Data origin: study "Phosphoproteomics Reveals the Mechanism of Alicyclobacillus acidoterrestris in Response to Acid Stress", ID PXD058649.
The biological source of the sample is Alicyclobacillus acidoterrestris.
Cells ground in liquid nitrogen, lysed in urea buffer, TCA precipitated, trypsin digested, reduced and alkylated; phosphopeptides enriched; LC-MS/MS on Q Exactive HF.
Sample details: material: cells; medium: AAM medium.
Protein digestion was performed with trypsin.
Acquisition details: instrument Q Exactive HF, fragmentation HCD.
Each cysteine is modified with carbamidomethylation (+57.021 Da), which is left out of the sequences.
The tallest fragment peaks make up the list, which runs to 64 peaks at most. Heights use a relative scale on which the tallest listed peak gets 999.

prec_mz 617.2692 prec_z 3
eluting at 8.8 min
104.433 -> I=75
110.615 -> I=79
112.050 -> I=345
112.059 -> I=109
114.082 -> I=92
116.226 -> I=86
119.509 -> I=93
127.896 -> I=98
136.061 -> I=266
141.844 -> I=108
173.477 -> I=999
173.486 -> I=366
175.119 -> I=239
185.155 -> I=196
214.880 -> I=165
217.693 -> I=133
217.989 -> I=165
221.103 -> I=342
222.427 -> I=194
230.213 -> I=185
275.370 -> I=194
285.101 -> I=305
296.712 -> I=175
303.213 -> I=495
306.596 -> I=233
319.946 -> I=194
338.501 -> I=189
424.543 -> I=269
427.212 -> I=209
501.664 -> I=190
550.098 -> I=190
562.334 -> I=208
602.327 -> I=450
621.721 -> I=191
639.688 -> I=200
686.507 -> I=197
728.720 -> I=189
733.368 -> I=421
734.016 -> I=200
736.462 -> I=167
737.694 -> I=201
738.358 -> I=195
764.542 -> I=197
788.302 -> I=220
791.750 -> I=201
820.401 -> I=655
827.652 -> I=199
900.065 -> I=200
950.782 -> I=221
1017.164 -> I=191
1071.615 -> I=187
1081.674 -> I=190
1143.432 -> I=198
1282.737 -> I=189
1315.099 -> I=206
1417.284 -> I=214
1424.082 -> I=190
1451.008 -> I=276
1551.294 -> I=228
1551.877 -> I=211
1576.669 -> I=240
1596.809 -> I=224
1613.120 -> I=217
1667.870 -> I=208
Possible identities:
  M(ox)HTNSGSGNQSMSPDKR: probable, 90%
Elemental formula: C70H116N26O29S2
Precursor error: +0.8 ppm
Share of listed intensity explained: 21%
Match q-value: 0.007
From protein: DUF1934 domain-containing protein (K1I37_02710, T0CJC6)
Location: 1-17
Taxon: Alicyclobacillus acidoterrestris
Observed mass: 1848.786 Da
Residues whose order the peaks leave open: M1-H2, T3-G8, N9-Q10, S13-D15
Peak assignments: y1 175.119, b2-CH4SO 221.103, b2 285.101, y2 303.213, y5 602.327, y6 733.368, b8 788.302, y7 820.401